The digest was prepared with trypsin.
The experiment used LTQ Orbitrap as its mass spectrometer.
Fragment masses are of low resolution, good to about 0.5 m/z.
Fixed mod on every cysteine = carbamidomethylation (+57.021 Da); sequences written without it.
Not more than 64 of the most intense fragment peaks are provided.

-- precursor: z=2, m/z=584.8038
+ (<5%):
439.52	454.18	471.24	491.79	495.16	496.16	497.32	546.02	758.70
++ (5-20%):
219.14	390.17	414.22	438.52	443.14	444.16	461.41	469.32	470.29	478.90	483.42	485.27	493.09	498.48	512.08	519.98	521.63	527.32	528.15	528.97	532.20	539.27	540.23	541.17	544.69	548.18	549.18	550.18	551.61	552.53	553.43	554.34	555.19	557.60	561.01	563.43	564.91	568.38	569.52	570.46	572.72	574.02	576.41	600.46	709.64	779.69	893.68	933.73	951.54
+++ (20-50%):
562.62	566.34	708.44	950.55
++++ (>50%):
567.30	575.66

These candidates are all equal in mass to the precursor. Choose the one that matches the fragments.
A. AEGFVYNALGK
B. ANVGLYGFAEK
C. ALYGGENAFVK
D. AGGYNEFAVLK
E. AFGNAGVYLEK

Choice E, AFGNAGVYLEK.

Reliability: high
What each peak is: b2 = 219.14; b5 = 461.41; y4 = 552.53; precursor-H2O^2 = 575.66; b7-NH3 = 600.46; y6 = 708.44; y7 = 779.69; y9-NH3 = 933.73; y9 = 950.55; y9 isotope = 951.54